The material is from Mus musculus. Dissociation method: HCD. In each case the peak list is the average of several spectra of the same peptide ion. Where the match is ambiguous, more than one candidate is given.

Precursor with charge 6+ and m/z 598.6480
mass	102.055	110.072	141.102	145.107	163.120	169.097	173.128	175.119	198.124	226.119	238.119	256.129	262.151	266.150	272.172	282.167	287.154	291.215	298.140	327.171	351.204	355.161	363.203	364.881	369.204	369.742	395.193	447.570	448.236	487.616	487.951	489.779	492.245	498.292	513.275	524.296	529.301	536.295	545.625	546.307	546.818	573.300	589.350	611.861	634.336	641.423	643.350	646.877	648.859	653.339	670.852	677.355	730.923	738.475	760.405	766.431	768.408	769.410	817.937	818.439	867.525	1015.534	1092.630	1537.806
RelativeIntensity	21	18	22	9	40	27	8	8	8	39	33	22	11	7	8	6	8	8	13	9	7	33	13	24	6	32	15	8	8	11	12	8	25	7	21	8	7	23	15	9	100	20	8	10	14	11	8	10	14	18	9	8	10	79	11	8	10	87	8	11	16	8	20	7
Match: (itraq4)-HLEELEEK(itraq4)SAT(ph)PPPAEPASLPQEPPK(itraq4)PR
Match probability: 80%
Close rivals: (itraq4)-HLEELEEK(itraq4)S(ph)ATPPPAEPASLPQEPPK(itraq4)PR - 20%
The site of the modification is ambiguous.
Marked peaks (top candidate): imm E 102.055, imm H 110.072, internal-PA-CO 141.102, cleaved tag 145.107, internal-PA 169.097, y1 175.119, internal-PQ-CO 198.124, internal-PQ 226.119, internal-PAS-H2O 238.119, internal-PAS 256.129, internal-PPA 266.150, y2 272.172, b1 282.167, internal-PAE 298.140, b4(2+) 327.171, internal-PQE 355.161, internal-PPPA 363.203, y8(3+) 364.881, y5(2+) 369.742, internal-PPAE 395.193, b6(2+) 448.236, y12(3+) 487.616, y12(3+) iso1 487.951, y7-NH3(2+) 489.779, internal-PPPAE 492.245, y7(2+) 498.292, b3 524.296, y8(2+) 546.818, y4 641.423, y10(2+) 646.877, b8(2+) 648.859, b4 653.339, y12(2+) 730.923, y5 738.475, b11-H3PO4(2+) 769.410, b12-H3PO4(2+) 817.937, b12-H3PO4(2+) iso1 818.439, y6 867.525, y8 1092.630, b11-H3PO4 1537.806